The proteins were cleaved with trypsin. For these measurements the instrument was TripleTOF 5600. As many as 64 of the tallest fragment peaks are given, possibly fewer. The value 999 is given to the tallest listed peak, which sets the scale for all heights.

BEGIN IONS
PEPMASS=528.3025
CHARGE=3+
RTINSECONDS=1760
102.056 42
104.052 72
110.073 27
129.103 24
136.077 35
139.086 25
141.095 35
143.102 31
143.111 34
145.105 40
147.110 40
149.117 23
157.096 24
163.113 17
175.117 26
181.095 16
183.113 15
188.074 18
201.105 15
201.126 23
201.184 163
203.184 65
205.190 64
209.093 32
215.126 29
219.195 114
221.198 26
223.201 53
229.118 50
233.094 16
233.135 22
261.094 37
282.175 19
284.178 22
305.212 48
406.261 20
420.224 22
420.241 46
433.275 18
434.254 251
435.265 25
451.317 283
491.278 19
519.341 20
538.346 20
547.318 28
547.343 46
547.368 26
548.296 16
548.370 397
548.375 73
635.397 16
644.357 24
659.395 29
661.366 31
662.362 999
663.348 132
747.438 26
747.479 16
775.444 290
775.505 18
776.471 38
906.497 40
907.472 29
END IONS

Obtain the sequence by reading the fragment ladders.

Neutral mass 1581.886 Da (precursor m/z 528.3025, 3+).

b ladder from the N-terminus, baseline proton = 1.007:
b1 434.254: +433.247 = E with the terminal +304.21
b2 547.343: +113.089 = L/I
b3 662.362: +115.019 = D
b4 775.444: +113.082 = L/I
b5 906.497: +131.053 = M
From: last b ion; to: whole peptide (MH+ - H2O); difference: 658.39 = an open gap

What the steps support is [+304.2054]-ELDLM[658.39 Da]; they leave the rest open. L stands for leucine or isoleucine, which have the same mass.

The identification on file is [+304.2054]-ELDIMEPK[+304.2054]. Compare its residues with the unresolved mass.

658.39 = EPK[+304.2054] (calculated 658.396)
Peptide mass: 1581.890 Da (calculated).

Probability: 99%
Peak labels: 662.362 [b3], 548.370 [y2], 775.444 [b4], 451.317 [y1], 434.254 [b1], 104.052 [immonium M], 229.118 [LD internal], 305.212 [whole tag], 547.343 [b2], 102.056 [immonium E], 906.497 [b5], 659.395 [y3-H2O], 644.357 [b3-H2O], 519.341 [a2], 406.261 [a1]